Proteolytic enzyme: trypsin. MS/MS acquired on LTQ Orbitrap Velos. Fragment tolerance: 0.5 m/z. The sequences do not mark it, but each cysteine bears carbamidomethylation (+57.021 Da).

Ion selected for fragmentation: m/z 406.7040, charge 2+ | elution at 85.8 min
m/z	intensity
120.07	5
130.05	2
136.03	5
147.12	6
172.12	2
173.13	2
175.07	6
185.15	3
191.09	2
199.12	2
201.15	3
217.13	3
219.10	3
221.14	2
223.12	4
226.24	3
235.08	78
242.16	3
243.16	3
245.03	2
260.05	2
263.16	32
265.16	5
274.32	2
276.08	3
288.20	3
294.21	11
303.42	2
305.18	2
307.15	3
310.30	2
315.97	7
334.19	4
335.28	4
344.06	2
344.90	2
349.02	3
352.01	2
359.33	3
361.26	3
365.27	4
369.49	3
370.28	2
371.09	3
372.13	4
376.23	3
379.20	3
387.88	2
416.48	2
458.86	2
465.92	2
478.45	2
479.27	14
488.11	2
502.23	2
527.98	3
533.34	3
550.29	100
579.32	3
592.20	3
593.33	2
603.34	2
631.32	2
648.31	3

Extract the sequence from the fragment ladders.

The precursor sits at m/z 406.7040 with charge 2+, so the neutral mass is 811.393 Da.

y series, C-terminal residue first, counted from water plus a proton (19.018):
y1 147.12: +128.10 = K/Q
y2 294.21: +147.09 = F
y3 365.27: +71.06 = A
y4 479.27: +114.00 = N
y5 550.29: +71.02 = A
Spacing between the final y ion and MH+: 262.11 = tentatively D + F, or D + M(+15.99), or M + M, or V + Y, order unknown

b ions read from the N-terminal end; the starting point is a proton (1.007):
b2 263.16: +262.15 = tentatively D + F, or D + M(+15.99), or M + M, or V + Y, order unknown
b3 334.19: +71.03 = A

The steps fix <gap 262.15>ANAF(K/Q), where a mass stands for residues that they leave open.

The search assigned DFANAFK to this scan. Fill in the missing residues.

The gap of 262.15 is DF, calculated 262.095.
Whole peptide: calculated 811.386 Da, measured 811.393.

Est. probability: 99%
Peak labels: 120.07 [immonium F]; 147.12 [y1]; 235.08 [a2]; 263.16 [b2]; 294.21 [y2]; 334.19 [b3]; 365.27 [y3]; 479.27 [y4]; 502.23 [b5-NH3]; 533.34 [y5-NH3]; 550.29 [y5]; 648.31 [b6-H2O]